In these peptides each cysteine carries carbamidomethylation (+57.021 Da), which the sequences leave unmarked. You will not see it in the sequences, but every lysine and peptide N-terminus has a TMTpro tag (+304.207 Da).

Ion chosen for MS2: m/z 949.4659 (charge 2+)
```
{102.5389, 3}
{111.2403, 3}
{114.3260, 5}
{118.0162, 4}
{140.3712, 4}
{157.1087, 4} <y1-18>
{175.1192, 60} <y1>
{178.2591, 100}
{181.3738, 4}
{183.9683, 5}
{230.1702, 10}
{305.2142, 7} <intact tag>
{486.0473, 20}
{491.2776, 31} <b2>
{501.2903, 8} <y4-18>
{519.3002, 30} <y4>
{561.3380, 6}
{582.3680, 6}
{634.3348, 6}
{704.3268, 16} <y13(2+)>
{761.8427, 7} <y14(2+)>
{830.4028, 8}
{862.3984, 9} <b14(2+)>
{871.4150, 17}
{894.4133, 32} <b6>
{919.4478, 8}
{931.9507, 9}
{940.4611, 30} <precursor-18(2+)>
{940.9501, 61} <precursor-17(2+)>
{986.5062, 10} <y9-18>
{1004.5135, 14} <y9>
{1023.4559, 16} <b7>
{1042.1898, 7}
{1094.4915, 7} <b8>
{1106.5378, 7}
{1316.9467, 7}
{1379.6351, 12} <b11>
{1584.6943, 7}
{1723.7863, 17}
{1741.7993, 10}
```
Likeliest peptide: ADSSNDEAVADTSRR
Chance of being right: 99%
Modifications: only the fixed ones
Monoisotopic mass: 1896.9098 Da
Mass error: +3.9 ppm
Matched intensity: 56%
Bonds covered: 7 of 14
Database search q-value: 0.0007
From protein: Laminin subunit alpha-4 (Lama4, P97927)
Species: Mus musculus
Measured neutral mass: 1896.917 Da
Order not fixed by the main ion series: S3-D6, V9-D11, T12-R14

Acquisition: Organism(s): Mus musculus. Protease used: trypsin. Acquired on Orbitrap Fusion Lumos with HCD.